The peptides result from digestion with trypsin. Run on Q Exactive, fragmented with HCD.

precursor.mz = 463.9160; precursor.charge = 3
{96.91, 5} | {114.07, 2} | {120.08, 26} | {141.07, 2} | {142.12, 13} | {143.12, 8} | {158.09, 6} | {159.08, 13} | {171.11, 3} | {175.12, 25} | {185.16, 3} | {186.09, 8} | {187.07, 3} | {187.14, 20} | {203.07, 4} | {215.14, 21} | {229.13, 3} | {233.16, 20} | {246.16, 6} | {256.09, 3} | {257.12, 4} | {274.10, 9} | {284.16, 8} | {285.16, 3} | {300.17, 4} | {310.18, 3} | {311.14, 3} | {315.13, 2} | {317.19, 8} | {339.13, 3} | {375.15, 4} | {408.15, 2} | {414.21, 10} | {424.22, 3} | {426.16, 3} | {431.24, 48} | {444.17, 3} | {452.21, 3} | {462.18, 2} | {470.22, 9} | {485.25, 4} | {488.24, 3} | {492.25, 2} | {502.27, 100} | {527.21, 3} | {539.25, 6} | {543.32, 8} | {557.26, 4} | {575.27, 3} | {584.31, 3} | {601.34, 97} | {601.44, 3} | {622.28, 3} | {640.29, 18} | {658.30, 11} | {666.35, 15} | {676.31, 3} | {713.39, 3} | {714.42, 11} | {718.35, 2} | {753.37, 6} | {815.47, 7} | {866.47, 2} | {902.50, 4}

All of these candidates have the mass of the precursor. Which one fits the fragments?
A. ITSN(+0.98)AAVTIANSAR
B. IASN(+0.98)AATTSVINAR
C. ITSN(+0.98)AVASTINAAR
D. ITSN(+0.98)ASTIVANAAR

ITSN(+0.98)ASTIVANAAR, listed as D.

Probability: 98%
Ions assigned: AS-H2O internal at 141.07, VA-CO internal at 143.12, y1-NH3 at 158.09, AS internal at 159.08, VA internal at 171.11, y1 at 175.12, AN internal at 186.09, N(+0.98)A internal at 187.07, a2 at 187.14, SN(+0.98) internal at 203.07, b2 at 215.14, y2-NH3 at 229.13, y2 at 246.16, SN(+0.98)A-H2O internal at 256.09, ANA internal at 257.12, SN(+0.98)A internal at 274.10, b3-H2O at 284.16, y3-NH3 at 300.17, y3 at 317.19, TSN(+0.98)A internal at 375.15, y4-NH3 at 414.21, y4 at 431.24, b5-H2O at 470.22, y5-NH3 at 485.25, b5 at 488.24, y5 at 502.27, b6-H2O at 557.26, b6 at 575.27, y6-NH3 at 584.31, y6 at 601.34, b7-H2O at 658.30, b7 at 676.31, y7 at 714.42, y8 at 815.47, y9 at 902.50